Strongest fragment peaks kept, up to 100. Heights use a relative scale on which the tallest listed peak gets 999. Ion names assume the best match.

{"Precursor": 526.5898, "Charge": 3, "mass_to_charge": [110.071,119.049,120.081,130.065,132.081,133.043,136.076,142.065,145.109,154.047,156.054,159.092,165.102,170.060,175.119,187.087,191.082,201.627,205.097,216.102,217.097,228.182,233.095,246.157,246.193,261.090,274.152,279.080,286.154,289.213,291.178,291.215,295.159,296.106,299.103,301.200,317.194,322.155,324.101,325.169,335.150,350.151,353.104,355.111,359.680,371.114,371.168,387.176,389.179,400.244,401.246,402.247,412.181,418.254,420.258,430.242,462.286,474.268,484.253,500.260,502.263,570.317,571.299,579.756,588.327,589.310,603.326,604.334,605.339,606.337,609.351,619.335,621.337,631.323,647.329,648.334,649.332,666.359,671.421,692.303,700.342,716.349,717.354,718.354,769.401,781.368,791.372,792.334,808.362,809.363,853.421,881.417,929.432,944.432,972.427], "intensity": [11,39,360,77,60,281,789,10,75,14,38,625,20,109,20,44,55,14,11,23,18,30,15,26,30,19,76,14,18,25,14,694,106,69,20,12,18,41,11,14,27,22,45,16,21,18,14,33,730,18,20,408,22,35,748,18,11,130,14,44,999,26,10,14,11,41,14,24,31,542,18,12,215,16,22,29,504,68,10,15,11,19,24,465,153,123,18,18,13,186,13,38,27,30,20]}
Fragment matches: y1 +K(+144.10) 291.215, y2 +E 420.258, y3 +W 606.337, y4 +Y 769.401, y5 +C(+57.02) 929.432, b1 +(+144.10)-E 274.152, b2 +D 389.179, b3 +L 502.263, b4 +F 649.332, b5 +C(+57.02) 809.363, b6 +Y 972.427, y2-H2O 402.247, y2-H2O²⁺ 201.627, y3-H2O 588.327, y3-NH3 589.310, y3-NH3²⁺ 295.159, b2-H2O 371.168, b3-H2O 484.253, b4-H2O 631.323, a1 246.157, a3 474.268, a4 621.337, a5 781.368, a6 944.432, internal C(+57.02)Y-CO 296.106, internal YW-CO 322.155, internal C(+57.02)Y 324.101, internal YW 350.151, imm(F) 120.081, imm(C(cam)) 133.043, imm(Y) 136.076, imm(W) 159.092, whole tag 145.109
Rank 1: (+144.10)-EDLFC(+57.02)YWEK(+144.10) (almost certain)
Modified residues: an iTRAQ 4-plex tag on the N-terminus, carbamidomethylation on C5 and an iTRAQ 4-plex tag on K9; Molecular formula: C68[13C]6H104N14[15N]2O20S; Explained intensity: 80%; Organism: Mus musculus; Order taken from the database: none

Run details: Sample organism: Mus musculus. The sample: material: sperm; itraq mix: Cmtm4 knockout and wild type. The protein sample was treated with trypsin for digestion. Data acquired on Q Exactive.